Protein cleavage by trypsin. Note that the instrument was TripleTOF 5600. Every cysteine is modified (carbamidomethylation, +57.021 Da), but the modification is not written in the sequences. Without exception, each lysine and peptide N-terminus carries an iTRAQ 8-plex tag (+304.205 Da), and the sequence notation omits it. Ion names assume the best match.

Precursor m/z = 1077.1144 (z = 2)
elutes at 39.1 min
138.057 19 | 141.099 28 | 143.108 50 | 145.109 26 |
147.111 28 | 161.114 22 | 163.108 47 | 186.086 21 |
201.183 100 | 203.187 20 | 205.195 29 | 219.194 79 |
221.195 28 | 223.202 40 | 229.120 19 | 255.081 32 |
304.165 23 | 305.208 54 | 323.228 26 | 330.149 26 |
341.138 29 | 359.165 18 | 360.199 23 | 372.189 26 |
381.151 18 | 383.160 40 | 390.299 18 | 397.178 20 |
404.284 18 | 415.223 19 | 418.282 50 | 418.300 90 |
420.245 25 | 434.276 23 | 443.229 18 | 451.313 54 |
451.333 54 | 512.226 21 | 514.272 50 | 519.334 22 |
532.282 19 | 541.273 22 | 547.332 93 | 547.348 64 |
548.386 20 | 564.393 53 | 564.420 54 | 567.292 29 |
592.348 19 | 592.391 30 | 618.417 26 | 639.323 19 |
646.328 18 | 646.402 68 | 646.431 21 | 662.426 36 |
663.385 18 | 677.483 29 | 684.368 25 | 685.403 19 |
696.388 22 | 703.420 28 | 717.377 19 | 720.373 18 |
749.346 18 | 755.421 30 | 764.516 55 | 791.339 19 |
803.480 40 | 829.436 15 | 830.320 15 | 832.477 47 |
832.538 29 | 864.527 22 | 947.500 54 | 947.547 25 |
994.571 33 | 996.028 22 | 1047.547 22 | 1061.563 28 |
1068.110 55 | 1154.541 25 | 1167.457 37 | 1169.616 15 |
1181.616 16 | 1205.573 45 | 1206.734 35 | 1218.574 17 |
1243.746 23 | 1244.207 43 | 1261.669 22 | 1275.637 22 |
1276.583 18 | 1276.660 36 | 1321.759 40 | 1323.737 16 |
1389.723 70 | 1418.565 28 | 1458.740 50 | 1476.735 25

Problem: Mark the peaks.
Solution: 390.299 -> a1; 418.300 -> b1; 451.313 -> y1; 547.332 -> b2; 564.393 -> y2; 618.417 -> a3; 646.402 -> b3; 677.483 -> y3; 703.420 -> b4; 717.377 -> y10-NH3++; 764.516 -> y4; 832.477 -> b5; 947.500 -> b6; 1068.110 -> parent-H2O++; 1205.573 -> b8; 1206.734 -> y8; 1321.759 -> y9; 1389.723 -> b10; 1458.740 -> b11-H2O; 1476.735 -> b11

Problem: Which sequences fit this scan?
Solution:
#1 LEVGEDEEALSILK (confidence 0.99)

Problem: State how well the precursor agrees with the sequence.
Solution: theoretical_mz=1077.1117; error=+2.5 ppm.

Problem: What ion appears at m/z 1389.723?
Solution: Identity of m/z 1389.723: b10 - the first 10 residues (LEVGEDEEAL), charge 1+.

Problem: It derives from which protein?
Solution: Uncharacterized protein (Ahy_B03g061991, A0A444ZT03), residues 154 to 167.